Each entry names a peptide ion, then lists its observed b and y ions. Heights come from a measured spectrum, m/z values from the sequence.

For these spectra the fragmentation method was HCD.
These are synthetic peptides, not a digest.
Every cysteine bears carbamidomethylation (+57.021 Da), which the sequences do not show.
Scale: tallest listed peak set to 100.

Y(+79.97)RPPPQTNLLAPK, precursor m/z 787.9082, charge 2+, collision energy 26
- 147.113 | 5 y1,
- 244.166 | 100 y2,
- 315.203 | 27 y3,
- 400.138 | 40 b2,
- 428.287 | 7 y4,
- 517.726 | 6 b8(2+),
- 541.371 | 2 y5,
- 574.268 | 25 b9(2+),
- 588.343 | 6 y11(2+),
- 594.244 | 1 b4,
- 630.810 | 15 b10(2+),
- 655.414 | 1 y6,
- 666.329 | 14 b11(2+),
- 714.855 | 2 b12(2+),
- 756.461 | 2 y7,
- 819.355 | 4 b6,
- 981.573 | 2 y9,
- 1034.446 | 6 b8,
- 1147.530 | 9 b9,
- 1175.678 | 33 y11,
- 1260.614 | 25 b10,
- 1331.651 | 82 b11

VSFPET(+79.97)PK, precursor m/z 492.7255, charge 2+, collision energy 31
- 147.113 | 8 y1,
- 187.108 | 19 b2,
- 244.166 | 22 y2,
- 326.141 | 29 y5(2+),
- 399.675 | 12 y6(2+),
- 425.180 | 4 y3,
- 554.222 | 5 y4,
- 651.275 | 100 y5,
- 798.343 | 25 y6,
- 885.375 | 39 y7

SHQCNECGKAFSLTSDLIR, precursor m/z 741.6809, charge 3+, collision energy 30
- 175.119 | 20 y1,
- 225.098 | 100 b2,
- 288.203 | 2 y2,
- 353.157 | 18 b3,
- 401.287 | 23 y3,
- 513.187 | 3 b4,
- 516.314 | 3 y4,
- 551.214 | 2 b9(2+),
- 586.732 | 29 b10(2+),
- 603.346 | 13 y5,
- 627.230 | 4 b5,
- 660.266 | 8 b11(2+),
- 703.782 | 4 b12(2+),
- 704.394 | 36 y6,
- 734.385 | 9 y13(2+),
- 756.273 | 14 b6,
- 760.324 | 3 b13(2+),
- 817.478 | 22 y7,
- 855.928 | 6 y15(2+),
- 904.510 | 60 y8,
- 911.878 | 4 b16(2+),
- 916.304 | 14 b7,
- 935.943 | 18 y16(2+),
- 973.325 | 14 b8,
- 999.972 | 28 y17(2+),
- 1051.578 | 56 y9,
- 1101.420 | 4 b9,
- 1122.615 | 51 y10,
- 1307.732 | 4 y12

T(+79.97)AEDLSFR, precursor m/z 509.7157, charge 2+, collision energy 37
- 175.119 | 31 y1,
- 253.058 | 1 b2,
- 322.187 | 11 y2,
- 409.219 | 39 y3,
- 522.303 | 63 y4,
- 637.330 | 100 y5,
- 766.373 | 46 y6,
- 837.410 | 52 y7

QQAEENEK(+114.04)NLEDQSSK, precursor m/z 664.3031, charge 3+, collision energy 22
- 147.113 | 5 y1,
- 234.145 | 5 y2,
- 257.124 | 17 b2,
- 321.177 | 10 y3,
- 328.162 | 3 b3,
- 403.698 | 10 y7(2+),
- 449.235 | 13 y4,
- 460.720 | 7 y8(2+),
- 536.239 | 8 b8(2+),
- 564.262 | 39 y5,
- 581.789 | 24 y9(2+),
- 586.247 | 3 b5,
- 593.260 | 4 b9(2+),
- 646.310 | 19 y10(2+),
- 649.802 | 4 b10(2+),
- 693.305 | 94 y6,
- 700.290 | 4 b6,
- 703.331 | 30 y11(2+),
- 714.323 | 4 b11(2+),
- 767.853 | 47 y12(2+),
- 771.837 | 4 b12(2+),
- 806.389 | 40 y7,
- 829.332 | 12 b7,
- 832.374 | 39 y13(2+),
- 867.892 | 100 y14(2+),
- 920.432 | 60 y8,
- 922.898 | 2 b15(2+),
- 931.922 | 5 y15(2+),
- 1162.570 | 3 y9

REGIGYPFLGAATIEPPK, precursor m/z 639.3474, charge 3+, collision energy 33
- 147.113 | 3 y1,
- 171.113 | 3 y3(2+),
- 244.166 | 17 y2,
- 338.674 | 7 b6(2+),
- 341.218 | 98 y3,
- 387.201 | 16 b7(2+),
- 456.257 | 1 b4,
- 460.735 | 6 b8(2+),
- 470.261 | 11 y4,
- 513.278 | 19 b5,
- 517.277 | 2 b9(2+),
- 545.788 | 9 b10(2+),
- 581.306 | 3 b11(2+),
- 583.345 | 9 y5,
- 620.850 | 2 y12(2+),
- 676.341 | 100 b6,
- 684.393 | 16 y6,
- 755.430 | 16 y7,
- 826.467 | 10 y8,
- 883.488 | 54 y9,
- 920.462 | 63 b8,
- 996.572 | 15 y10,
- 1033.547 | 6 b9,
- 1090.568 | 6 b10,
- 1143.641 | 5 y11,
- 1161.605 | 3 b11

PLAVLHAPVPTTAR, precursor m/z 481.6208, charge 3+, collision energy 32
- 175.119 | 6 y1,
- 211.144 | 14 b2,
- 273.156 | 17 y5(2+),
- 282.181 | 13 b3,
- 316.200 | 44 b6(2+),
- 347.204 | 4 y3,
- 351.719 | 18 b7(2+),
- 371.216 | 2 y7(2+),
- 381.250 | 16 b4,
- 400.245 | 5 b8(2+),
- 448.251 | 7 y4,
- 475.264 | 11 y9(2+),
- 494.334 | 21 b5,
- 531.806 | 4 y10(2+),
- 545.304 | 89 y5,
- 581.341 | 2 y11(2+),
- 616.859 | 9 y12(2+),
- 631.393 | 10 b6,
- 644.373 | 6 y6,
- 673.401 | 5 y13(2+),
- 702.430 | 11 b7,
- 741.425 | 100 y7,
- 812.462 | 28 y8,
- 898.551 | 2 b9,
- 949.521 | 10 y9

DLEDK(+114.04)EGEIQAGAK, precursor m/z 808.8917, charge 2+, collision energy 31
- 147.113 | 13 y1,
- 218.150 | 7 y2,
- 229.118 | 34 b2,
- 275.171 | 30 y3,
- 346.208 | 38 y4,
- 358.161 | 15 b3,
- 473.188 | 7 b4,
- 474.267 | 27 y5,
- 572.801 | 18 y10(2+),
- 587.351 | 27 y6,
- 630.315 | 21 y11(2+),
- 694.836 | 13 y12(2+),
- 715.326 | 9 b5,
- 716.394 | 10 y7,
- 751.378 | 10 y13(2+),
- 773.415 | 100 y8,
- 844.368 | 9 b6,
- 902.458 | 81 y9,
- 1030.432 | 3 b8,
- 1143.516 | 6 b9,
- 1144.596 | 21 y10,
- 1259.623 | 28 y11,
- 1271.575 | 3 b10,
- 1388.665 | 10 y12